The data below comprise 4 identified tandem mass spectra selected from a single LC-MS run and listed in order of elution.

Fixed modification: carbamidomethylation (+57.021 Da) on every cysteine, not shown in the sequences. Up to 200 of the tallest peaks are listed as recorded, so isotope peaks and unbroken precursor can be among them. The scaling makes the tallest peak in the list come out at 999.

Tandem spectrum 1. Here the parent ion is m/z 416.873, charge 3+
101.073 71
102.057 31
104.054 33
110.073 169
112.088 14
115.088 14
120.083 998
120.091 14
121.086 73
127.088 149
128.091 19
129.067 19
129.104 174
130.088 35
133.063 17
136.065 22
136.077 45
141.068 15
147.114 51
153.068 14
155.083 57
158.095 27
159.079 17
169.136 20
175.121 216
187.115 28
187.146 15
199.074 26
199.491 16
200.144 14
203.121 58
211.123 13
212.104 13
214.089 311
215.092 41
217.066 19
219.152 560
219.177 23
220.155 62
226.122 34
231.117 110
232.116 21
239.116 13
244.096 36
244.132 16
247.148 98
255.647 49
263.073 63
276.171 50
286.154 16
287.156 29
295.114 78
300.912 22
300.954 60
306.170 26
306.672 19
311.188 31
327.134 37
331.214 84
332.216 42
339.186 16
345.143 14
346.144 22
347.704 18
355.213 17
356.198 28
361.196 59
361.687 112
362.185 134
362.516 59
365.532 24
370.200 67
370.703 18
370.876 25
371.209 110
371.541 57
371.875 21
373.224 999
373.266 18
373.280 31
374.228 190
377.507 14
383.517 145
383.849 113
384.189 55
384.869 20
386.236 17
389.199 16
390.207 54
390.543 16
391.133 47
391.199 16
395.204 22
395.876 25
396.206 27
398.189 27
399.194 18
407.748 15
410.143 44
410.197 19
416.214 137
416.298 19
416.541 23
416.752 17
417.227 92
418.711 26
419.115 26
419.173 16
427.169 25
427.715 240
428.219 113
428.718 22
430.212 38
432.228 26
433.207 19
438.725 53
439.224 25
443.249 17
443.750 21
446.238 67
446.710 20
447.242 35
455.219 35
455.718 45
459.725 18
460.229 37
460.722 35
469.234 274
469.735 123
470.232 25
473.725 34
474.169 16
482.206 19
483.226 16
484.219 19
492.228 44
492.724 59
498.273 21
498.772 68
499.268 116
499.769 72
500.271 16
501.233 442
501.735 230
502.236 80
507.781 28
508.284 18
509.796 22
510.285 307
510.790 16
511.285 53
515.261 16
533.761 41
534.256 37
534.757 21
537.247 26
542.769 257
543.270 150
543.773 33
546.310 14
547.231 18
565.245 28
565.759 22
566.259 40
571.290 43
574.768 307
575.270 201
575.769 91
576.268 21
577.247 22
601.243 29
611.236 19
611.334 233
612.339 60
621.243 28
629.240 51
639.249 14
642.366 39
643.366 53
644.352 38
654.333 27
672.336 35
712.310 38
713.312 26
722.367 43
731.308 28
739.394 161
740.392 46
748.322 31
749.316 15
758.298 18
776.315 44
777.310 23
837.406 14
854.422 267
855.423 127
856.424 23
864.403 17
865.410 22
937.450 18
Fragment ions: 373.224 is y3; 120.083 is imm(F); 219.152 is a2; 501.233 is y8++; 574.768 is y9++; 510.285 is y4; 469.234 is y8-CH4SO++; 854.422 is y7; 542.769 is y9-CH4SO++; 427.715 is y7++; 611.334 is y5; 501.735 is y8++ iso1; 175.121 is y1; 575.270 is y9++ iso1; 374.228 is y3 iso1; 110.073 is imm(H); 739.394 is y6; 543.270 is y9-CH4SO++ iso1; 383.517 is y9+++; 855.423 is y7 iso1; 469.735 is y8-CH4SO++ iso1; 383.849 is y9+++ iso1; 428.219 is y7++ iso1; 361.687 is y6-NH3++; 247.148 is b2; 575.769 is y9++ iso2; 502.236 is y8++ iso2; 295.114 is int FM[Oxidation]; 121.086 is imm(F) iso1; 101.073 is imm(Q); 370.200 is y6++; 263.073 is int M[Oxidation]D; 220.155 is a2 iso1; 612.339 is y5 iso1; 492.724 is y8-NH3++; 361.196 is y6-H2O++; 511.285 is y4 iso1; 276.171 is y2; 255.647 is y4++; 391.133 is int M[Oxidation]DQ; 740.392 is y6 iso1; 410.143 is int FM[Oxidation]D; 492.228 is y8-H2O++; 722.367 is y6-NH3; 566.259 is y9-NH3++; 327.134 is int DQT-H2O; 244.096 is int DQ; 104.054 is imm(M); 543.773 is y9-CH4SO++ iso2; 187.115 is y3++; 356.198 is y3-NH3; 158.095 is y1-NH3; 537.247 is b9++; 418.711 is y7-H2O++; 306.170 is y5++; 470.232 is y8-CH4SO++ iso2; 416.541 is precursor+++; 856.424 is y7 iso2; 395.204 is precursor-CH4SO+++; 565.759 is y9-H2O++; 428.718 is y7++ iso2; 576.268 is y9++ iso3; 482.206 is int DQTH; 306.672 is y5++ iso1; 370.703 is y6++ iso1; 355.213 is y3-H2O; 345.143 is int DQT; 112.088 is imm(R-NH3); 239.116 is int TH; 211.123 is int TH-CO
Rank 1: VFM[Oxidation]DQTHPTR isolated at M+1 (confident, 99%)
Formula: C53H82N16O17S
Bond coverage: 9 of 9
Residues the ladder does not order: none

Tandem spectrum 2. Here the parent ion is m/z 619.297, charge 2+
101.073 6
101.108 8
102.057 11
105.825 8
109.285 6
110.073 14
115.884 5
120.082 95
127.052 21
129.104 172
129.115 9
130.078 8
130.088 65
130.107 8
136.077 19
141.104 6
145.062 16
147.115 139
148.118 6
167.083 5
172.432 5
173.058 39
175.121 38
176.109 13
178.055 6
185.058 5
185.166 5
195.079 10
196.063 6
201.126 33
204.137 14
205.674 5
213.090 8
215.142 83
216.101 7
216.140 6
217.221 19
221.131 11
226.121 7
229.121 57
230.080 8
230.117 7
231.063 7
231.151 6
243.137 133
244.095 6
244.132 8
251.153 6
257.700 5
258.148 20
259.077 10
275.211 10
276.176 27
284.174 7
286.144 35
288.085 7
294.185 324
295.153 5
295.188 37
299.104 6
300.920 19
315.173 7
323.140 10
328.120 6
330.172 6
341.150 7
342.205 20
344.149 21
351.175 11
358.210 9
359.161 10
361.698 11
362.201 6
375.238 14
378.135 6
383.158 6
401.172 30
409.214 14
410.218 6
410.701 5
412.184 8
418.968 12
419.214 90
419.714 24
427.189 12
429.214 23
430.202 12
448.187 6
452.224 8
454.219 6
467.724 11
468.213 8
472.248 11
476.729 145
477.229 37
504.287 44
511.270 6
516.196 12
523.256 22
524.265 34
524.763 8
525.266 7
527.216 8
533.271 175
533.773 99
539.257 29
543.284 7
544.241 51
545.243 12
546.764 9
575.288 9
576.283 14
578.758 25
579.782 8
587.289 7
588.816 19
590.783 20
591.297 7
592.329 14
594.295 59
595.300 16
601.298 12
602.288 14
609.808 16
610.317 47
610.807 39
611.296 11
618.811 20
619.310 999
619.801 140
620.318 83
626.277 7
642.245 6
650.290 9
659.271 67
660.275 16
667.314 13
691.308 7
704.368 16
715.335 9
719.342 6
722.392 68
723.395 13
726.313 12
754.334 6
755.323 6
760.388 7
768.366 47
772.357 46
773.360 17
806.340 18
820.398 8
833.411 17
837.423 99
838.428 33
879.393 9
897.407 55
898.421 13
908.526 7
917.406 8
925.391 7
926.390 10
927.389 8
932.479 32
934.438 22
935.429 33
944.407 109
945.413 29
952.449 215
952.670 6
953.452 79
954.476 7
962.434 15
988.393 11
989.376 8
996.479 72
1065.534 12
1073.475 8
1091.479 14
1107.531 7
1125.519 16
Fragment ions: 294.185 is y2; 952.449 is y8; 533.271 is y9++; 129.104 is y1-H2O; 476.729 is y8++; 147.115 is y1; 944.407 is b9; 533.773 is y9++ iso1; 837.423 is y7; 120.082 is imm(F); 419.214 is y7++; 953.452 is y8 iso1; 722.392 is y6; 130.088 is y1-NH3; 594.295 is y5; 229.121 is int DI; 173.058 is b2; 295.188 is y2 iso1; 477.229 is y8++ iso1; 286.144 is b3; 524.265 is y9-H2O++; 201.126 is int DI-CO; 935.429 is y8-NH3; 838.428 is y7 iso1; 401.172 is b4; 945.413 is b9 iso1; 276.176 is y2-H2O; 419.714 is y7++ iso1; 429.214 is int DKAN; 934.438 is y8-H2O; 523.256 is y4; 344.149 is int DIN[Deamidated]; 258.148 is a3; 590.783 is y10++; 145.062 is a2; 595.300 is y5 iso1; 1091.479 is b10; 576.283 is y5-H2O; 409.214 is y3; 723.395 is y6 iso1; 1065.534 is y9; 430.202 is int N[Deamidated]DKA; 516.196 is b5; 472.248 is int IN[Deamidated]DK; 467.724 is y8-H2O++; 361.698 is y6++; 926.390 is b9-H2O; 359.161 is int N[Deamidated]DK; 715.335 is b7; 244.132 is int DK; 468.213 is y8-NH3++; 101.108 is imm(K); 524.763 is y9-H2O++ iso1; 820.398 is y7-NH3; 927.389 is b9-H2O iso1; 230.080 is int ND; 1073.475 is b10-H2O; 231.063 is int N[Deamidated]D; 525.266 is y9-H2O++ iso2; 315.173 is int DKA; 362.201 is y6++ iso1; 448.187 is int ANDF; 148.118 is y1 iso1; 410.218 is y3 iso1; 383.158 is b4-H2O; 410.701 is y7-NH3++
Rank 1: GDIN[Deamidated]DKANDFK (confident, 99%)
Formula: C52H80N14O21
Bond coverage: 10 of 10
Residues the ladder does not order: none

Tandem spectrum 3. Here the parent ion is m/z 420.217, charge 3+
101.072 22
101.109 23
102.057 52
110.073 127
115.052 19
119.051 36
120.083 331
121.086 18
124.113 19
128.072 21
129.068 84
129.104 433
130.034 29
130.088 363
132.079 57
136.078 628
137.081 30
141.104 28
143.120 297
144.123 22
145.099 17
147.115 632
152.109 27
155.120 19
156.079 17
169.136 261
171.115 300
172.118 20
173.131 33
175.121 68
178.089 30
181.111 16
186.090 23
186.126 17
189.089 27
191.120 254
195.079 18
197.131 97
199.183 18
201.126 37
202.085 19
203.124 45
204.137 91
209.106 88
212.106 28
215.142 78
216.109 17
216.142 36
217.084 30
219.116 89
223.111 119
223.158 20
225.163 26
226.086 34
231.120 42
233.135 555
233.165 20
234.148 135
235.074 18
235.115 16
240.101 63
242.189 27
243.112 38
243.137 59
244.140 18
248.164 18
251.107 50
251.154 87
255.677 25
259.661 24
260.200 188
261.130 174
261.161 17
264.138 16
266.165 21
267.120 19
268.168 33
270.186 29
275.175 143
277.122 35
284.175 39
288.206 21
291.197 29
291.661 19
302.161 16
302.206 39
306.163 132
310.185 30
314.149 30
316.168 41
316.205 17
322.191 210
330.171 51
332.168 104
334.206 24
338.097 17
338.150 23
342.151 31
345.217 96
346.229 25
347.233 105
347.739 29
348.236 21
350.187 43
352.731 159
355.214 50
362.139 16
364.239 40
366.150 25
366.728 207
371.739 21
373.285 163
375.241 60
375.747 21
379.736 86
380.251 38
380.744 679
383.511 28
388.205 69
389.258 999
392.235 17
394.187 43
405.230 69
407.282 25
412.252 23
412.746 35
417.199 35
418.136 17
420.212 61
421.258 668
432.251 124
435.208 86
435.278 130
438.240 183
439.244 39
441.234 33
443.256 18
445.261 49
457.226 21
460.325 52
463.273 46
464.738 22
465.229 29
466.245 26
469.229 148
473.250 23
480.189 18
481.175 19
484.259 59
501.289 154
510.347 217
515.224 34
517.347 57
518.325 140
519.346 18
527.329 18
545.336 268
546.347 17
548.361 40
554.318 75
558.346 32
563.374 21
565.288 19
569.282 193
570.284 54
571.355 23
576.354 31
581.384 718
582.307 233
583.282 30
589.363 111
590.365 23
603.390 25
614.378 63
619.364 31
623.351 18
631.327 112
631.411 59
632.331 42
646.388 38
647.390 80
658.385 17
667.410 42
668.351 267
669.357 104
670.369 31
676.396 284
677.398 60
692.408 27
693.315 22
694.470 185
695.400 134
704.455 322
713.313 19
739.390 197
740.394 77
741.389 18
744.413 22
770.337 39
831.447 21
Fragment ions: 147.115 is y1; 129.104 is y1-H2O; 130.088 is y1-NH3; 120.083 is imm(F); 110.073 is imm(H); 631.327 is y5; 484.259 is y4; 102.057 is imm(E); 355.214 is y3; 632.331 is y5 iso1; 316.168 is y5++; 284.175 is y2; 243.112 is b2; 226.086 is b2-NH3; 515.224 is b5; 314.149 is b3; 466.245 is y4-H2O; 101.109 is imm(K); 473.250 is y8++; 464.738 is y8-NH3++; 744.413 is y6; 101.072 is imm(Q); 266.165 is y2-H2O; 831.447 is y7; 121.086 is imm(F) iso1
Rank 1: NQANSLFEAHK (probable, 90%)
Formula: C54H83N17O18
Bond coverage: 9 of 10
Residues the ladder does not order: N1-Q2

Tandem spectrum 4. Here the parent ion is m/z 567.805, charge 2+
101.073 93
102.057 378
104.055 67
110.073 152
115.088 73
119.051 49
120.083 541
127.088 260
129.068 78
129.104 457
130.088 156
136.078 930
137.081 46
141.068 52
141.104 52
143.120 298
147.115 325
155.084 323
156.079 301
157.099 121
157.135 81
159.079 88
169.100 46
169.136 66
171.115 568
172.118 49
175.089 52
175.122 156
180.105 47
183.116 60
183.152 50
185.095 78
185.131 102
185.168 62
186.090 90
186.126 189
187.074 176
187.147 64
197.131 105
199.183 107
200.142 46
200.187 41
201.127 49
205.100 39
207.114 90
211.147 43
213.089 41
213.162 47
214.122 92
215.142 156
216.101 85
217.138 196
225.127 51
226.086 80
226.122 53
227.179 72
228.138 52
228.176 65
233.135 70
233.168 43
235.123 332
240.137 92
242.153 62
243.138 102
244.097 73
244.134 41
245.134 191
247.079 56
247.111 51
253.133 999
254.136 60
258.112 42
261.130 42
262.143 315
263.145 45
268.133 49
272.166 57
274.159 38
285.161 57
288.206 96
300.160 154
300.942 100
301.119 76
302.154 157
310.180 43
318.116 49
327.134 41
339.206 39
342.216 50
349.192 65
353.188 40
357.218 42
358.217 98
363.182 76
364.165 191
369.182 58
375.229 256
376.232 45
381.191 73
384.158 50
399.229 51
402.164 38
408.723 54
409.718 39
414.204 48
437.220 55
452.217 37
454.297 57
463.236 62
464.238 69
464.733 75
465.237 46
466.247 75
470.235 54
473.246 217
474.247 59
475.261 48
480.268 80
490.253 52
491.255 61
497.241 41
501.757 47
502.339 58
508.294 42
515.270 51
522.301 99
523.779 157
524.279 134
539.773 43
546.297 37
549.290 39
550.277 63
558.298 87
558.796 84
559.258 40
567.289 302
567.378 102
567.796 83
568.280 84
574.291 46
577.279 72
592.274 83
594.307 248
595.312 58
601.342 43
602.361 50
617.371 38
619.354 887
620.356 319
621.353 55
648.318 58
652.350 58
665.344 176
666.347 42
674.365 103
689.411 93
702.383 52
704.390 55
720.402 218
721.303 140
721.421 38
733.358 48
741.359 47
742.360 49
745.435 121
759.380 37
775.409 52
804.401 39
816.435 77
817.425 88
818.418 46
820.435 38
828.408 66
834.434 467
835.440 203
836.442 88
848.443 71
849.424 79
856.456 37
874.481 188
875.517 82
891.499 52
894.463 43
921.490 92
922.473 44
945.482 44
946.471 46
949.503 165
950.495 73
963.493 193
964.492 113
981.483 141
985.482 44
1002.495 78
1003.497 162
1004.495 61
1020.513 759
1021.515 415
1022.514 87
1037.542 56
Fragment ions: 619.354 is y5; 1020.513 is y9; 171.115 is b2; 120.083 is imm(F); 129.104 is y1-H2O; 1021.515 is y9 iso1; 102.057 is imm(E); 147.115 is y1; 620.356 is y5 iso1; 262.143 is y2; 143.120 is a2; 375.229 is y3; 720.402 is y6; 473.246 is y8-H2O++; 963.493 is y8; 1003.497 is y9-H2O iso1; 130.088 is y1-NH3; 300.160 is b3; 964.492 is y8 iso1; 522.301 is y4; 358.217 is int PFL; 817.425 is y7-NH3; 558.298 is precursor-H2O++; 1022.514 is y9 iso2; 558.796 is precursor-H2O++ iso1; 1002.495 is y9-H2O; 816.435 is y7-H2O; 301.119 is int GEN; 1004.495 is y9-H2O iso2; 272.166 is a3; 408.723 is y7-H2O++; 172.118 is b2 iso1; 414.204 is b4; 501.757 is y9-H2O++; 946.471 is y8-NH3; 263.145 is y2 iso1; 376.232 is y3 iso1; 945.482 is y8-H2O; 310.180 is y5++; 601.342 is y5-H2O; 357.218 is y3-H2O; 497.241 is b5-H2O; 244.134 is y2-H2O; 402.164 is int GENT; 759.380 is b7
Rank 1: LGENTPFLDK isolated at M+1 (confident, 99%)
Formula: C51H80N12O17
Bond coverage: 9 of 9
Residues the ladder does not order: none

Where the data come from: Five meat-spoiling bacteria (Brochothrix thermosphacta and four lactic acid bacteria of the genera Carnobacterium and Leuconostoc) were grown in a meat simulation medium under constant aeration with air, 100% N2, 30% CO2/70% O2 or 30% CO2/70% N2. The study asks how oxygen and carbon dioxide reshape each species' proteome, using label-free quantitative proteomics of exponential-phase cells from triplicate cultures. Recorded for this sample: material: bacterial cells; medium: meat simulation medium; time: exponential growth phase. Proteins were digested with trypsin. Instrument and fragmentation method: Q Exactive HF-X, HCD.